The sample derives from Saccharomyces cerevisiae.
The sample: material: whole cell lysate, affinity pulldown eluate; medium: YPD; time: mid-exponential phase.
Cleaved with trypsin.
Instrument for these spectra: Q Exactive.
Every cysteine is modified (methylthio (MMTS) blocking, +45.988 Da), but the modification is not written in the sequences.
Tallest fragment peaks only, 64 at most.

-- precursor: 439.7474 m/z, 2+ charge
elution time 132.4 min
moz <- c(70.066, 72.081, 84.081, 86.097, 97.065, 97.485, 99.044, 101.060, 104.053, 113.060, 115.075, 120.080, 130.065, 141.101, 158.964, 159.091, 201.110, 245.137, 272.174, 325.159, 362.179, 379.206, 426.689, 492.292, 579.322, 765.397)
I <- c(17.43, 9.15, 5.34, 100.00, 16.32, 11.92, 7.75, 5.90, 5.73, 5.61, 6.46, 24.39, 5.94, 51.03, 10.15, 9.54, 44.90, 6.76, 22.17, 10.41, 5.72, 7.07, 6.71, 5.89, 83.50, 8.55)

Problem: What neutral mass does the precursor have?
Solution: Take the m/z, subtract 1.00728, multiply what remains by 2, and you get 877.480 Da.

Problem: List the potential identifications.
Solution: IWSIFGR
Assignment confidence: 99%

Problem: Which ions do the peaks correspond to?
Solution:
* 86.10 = imm L/I
* 120.08 = imm F
* 159.09 = imm W
* 272.17 = a2
* 362.18 = y3-NH3
* 379.21 = y3
* 492.29 = y4
* 579.32 = y5
* 765.40 = y6